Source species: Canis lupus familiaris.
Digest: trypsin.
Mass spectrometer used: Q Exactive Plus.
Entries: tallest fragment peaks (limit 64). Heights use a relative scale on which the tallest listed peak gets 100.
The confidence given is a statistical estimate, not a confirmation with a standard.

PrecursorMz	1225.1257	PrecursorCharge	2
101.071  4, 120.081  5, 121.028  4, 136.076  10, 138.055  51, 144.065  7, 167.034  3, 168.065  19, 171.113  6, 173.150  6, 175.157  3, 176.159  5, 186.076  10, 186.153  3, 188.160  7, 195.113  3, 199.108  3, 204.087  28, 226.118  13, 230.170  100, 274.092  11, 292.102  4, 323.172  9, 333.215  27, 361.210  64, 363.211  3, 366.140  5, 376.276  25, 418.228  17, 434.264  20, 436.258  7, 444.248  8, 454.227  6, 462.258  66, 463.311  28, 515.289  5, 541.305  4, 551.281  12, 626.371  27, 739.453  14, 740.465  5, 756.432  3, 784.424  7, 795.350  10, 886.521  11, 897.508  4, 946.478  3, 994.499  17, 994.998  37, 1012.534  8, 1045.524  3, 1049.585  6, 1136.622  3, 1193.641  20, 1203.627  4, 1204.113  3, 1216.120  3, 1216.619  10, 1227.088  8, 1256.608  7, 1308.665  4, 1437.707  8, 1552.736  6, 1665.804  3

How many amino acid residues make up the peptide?
17 residues.

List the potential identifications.
[+229.1629]-MTPPQLDEDGSYFLYSK[+229.1629] (prob. 0.99)

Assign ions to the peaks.
376.276 (y1), 463.311 (y2), 626.371 (y3), 739.453 (y4), 886.521 (y5), 1049.585 (y6), 1136.622 (y7), 1193.641 (y8), 1308.665 (y9), 1437.707 (y10), 1552.736 (y11), 1665.804 (y12), 994.499 (y15++), 361.210 (b1), 462.258 (b2), 784.424 (b5), 897.508 (b6), 1012.534 (b7), 1256.608 (b9), 444.248 (b2-H2O), 541.305 (b3-H2O), 333.215 (a1), 434.264 (a2), 756.432 (a5), 1216.120 (p-H2O++), 1216.619 (p-NH3++), 171.113 (internal-TP-CO), 195.113 (internal-PP), 199.108 (internal-TP), 226.118 (internal-PQ), 323.172 (internal-PPQ), 436.258 (internal-PPQL), 454.227 (internal-PQLD), 551.281 (internal-PPQLD), 101.071 (Imm-Q), 120.081 (Imm-F), 136.076 (Imm-Y), 230.170 (tag ion), 994.998 (y15++ M+1)

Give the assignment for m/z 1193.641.
The ion observed at m/z 1193.641 is y8. It represents the last 8 residues (GSYFLYSK), charge 1+.

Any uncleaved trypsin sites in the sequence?
No missed sites.

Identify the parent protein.
Ig-like domain-containing protein (A0A8C0M9B5), residues 478 to 494; number of other genes with the same peptide: 16.